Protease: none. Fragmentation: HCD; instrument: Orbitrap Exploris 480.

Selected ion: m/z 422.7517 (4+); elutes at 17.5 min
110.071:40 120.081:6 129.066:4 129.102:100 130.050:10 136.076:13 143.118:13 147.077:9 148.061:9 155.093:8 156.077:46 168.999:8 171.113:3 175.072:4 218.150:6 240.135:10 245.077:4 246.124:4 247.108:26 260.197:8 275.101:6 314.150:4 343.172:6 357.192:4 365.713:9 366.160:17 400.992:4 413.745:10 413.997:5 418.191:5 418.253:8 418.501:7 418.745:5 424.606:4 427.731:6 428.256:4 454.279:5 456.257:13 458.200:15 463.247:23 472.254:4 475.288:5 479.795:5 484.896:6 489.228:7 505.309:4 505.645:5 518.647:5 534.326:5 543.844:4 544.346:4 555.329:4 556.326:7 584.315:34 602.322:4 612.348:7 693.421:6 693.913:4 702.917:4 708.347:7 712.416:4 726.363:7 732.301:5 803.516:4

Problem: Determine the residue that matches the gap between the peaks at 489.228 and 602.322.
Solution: gap=113.094; residue=leucine or isoleucine (L/I); residue mass=113.084

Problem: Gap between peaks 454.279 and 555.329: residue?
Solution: Peak-to-peak difference 101.050; matches threonine (T), residue mass 101.048.

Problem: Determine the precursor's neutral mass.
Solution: 1686.978 Da, which is the difference m/z − 1.00728 multiplied by 4.

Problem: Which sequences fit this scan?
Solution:
1) SSKDAIKKKFTGIKH, almost certain

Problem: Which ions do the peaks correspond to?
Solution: {"immonium H": 110.071, "immonium F": 120.081, "a2": 147.077, "y1": 156.077, "b2": 175.072, "b7-NH3++": 357.192, "b7++": 365.713, "y14++++": 400.992, "b4": 418.191, "precursor-H2O++++": 418.253, "precursor-NH3++++": 418.501, "y4": 454.279, "y8++": 479.795, "b5": 489.228, "y13+++": 505.309, "y13+++ 13C": 505.645, "y14+++": 534.326, "y9++": 543.844, "y9++ 13C": 544.346, "y5": 555.329, "b6-H2O": 584.315, "b6": 602.322, "y12++": 693.421, "b13-H2O++": 693.913, "b13++": 702.917}